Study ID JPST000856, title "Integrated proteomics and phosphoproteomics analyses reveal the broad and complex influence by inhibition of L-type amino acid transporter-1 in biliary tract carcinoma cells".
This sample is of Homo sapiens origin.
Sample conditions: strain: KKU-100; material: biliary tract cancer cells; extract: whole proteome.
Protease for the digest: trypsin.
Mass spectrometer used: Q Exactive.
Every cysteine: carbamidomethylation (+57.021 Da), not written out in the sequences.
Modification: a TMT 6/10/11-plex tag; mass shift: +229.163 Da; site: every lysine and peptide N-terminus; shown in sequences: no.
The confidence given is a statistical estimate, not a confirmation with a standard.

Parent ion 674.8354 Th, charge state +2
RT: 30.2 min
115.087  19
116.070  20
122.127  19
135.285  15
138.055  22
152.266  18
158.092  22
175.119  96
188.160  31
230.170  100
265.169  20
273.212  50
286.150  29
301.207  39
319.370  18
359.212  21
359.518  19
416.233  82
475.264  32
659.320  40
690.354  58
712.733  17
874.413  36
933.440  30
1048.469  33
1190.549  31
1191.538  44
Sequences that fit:
* AN[Deamidated]QDTNTAQR [0.99]
Modified residues: deamidation on N2 | Molecular formula: C50[13C]4H90N17[15N]O22 | Precursor mass error: -1.4 ppm | Taxon: Homo sapiens | Order not shown by the fragments: Q3-D4, T5-N6, T7-Q9
Annotation:
158.092 y1-NH3
175.119 y1
230.170 whole tag
273.212 a1
286.150 y2-NH3
301.207 b1
416.233 b2
475.264 y4
659.320 b4
690.354 y6
874.413 b6
933.440 y8
1048.469 y9